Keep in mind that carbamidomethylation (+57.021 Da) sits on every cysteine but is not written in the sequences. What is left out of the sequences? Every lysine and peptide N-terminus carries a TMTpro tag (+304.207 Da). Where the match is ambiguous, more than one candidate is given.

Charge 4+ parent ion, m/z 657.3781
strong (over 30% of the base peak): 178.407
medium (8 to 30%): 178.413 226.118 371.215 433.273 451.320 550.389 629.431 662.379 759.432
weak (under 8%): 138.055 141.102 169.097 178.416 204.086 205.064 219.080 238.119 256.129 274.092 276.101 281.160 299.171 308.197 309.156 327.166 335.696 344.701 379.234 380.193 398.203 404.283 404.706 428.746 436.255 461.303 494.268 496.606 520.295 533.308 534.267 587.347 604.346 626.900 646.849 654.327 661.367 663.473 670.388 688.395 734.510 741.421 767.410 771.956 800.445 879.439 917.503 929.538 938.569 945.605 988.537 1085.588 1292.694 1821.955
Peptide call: QPGTAPAGTPGAPPLAGM[Oxidation]AIVK
Estimated probability: 0.90
Could also be: nothing close
Monoisotopic mass: 2625.4809 Da
Precursor mass error: +0.9 ppm
Intensity explained: 39%
Bond coverage: 10 of 21
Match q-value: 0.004
Fragment ions: 226.118 PAG internal; 238.119 PGT-H2O internal; 256.129 PGT internal; 276.101 AGM[Oxidation] internal; 308.197 PPL internal; 327.166 PGTA internal; 379.234 APPL internal; 433.273 b1; 436.255 PPLAG internal; 451.320 y1; 533.308 PGAPPL internal; 550.389 y2; 587.347 b3; 663.473 y3; 670.388 b4-H2O; 688.395 b4; 734.510 y4; 741.421 b5-H2O; 759.432 b5; 938.569 y6; 945.605 y7-CH4SO; 1085.588 b9; 1292.694 b12-H2O

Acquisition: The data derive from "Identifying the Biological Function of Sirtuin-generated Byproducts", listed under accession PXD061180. The analysed material came from Homo sapiens. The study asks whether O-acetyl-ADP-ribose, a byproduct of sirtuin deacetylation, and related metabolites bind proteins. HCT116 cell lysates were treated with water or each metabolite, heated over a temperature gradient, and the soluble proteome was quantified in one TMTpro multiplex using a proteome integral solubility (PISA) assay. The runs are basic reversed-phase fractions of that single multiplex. Protease: trypsin. The spectra come from Orbitrap Fusion Lumos, and fragmentation was by HCD.